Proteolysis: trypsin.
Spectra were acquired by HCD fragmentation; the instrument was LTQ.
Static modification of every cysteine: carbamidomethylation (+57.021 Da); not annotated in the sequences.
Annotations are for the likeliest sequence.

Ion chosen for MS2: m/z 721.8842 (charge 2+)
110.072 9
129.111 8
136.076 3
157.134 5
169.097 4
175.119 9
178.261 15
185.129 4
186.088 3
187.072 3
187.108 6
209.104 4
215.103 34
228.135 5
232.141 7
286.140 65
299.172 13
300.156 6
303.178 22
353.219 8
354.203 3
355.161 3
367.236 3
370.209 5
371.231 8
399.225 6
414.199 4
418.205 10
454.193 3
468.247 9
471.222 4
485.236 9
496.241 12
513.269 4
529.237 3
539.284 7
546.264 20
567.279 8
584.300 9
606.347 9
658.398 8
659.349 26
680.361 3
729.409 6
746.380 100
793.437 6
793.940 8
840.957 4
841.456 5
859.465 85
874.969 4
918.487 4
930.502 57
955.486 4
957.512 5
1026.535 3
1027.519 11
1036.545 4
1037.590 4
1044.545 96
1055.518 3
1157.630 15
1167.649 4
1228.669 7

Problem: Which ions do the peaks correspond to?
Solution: 157.134 int(AL-CO); 175.119 y1+; 185.129 int(AL); 186.088 int(NA); 187.072 int(DA); 187.108 a2+; 215.103 b2+; 228.135 int(LN); 232.141 y2+; 286.140 b3+; 299.172 int(ALN); 300.156 int(DAL); 303.178 y3+; 370.209 int(ALNA); 371.231 a4+; 399.225 b4+; 414.199 int(DALN); 418.205 y4+; 496.241 b5-NH3+; 513.269 b5+; 529.237 y5-NH3+; 546.264 y5+; 567.279 b6-NH3+; 584.300 b6+; 659.349 y6+; 680.361 b7-NH3+; 746.380 y7+; 841.456 y8-H2O+; 859.465 y8+; 930.502 y9+; 1026.535 y10-H2O+; 1027.519 y10-NH3+; 1044.545 y10+; 1157.630 y11+; 1228.669 y12+

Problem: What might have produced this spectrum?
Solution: VDALNALSIQDAGR
Probability correct: 0.98
Next best: none in contention

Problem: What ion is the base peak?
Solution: m/z 746.380 represents y7+, namely the last 7 residues (SIQDAGR), charge 1+.

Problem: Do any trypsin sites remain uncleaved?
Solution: None were missed.

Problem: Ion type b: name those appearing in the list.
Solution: b2, b3, b4, b5 and b6.

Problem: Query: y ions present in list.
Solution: y1, y2, y3, y4, y5, y6, y7, y8, y9, y10, y11 and y12.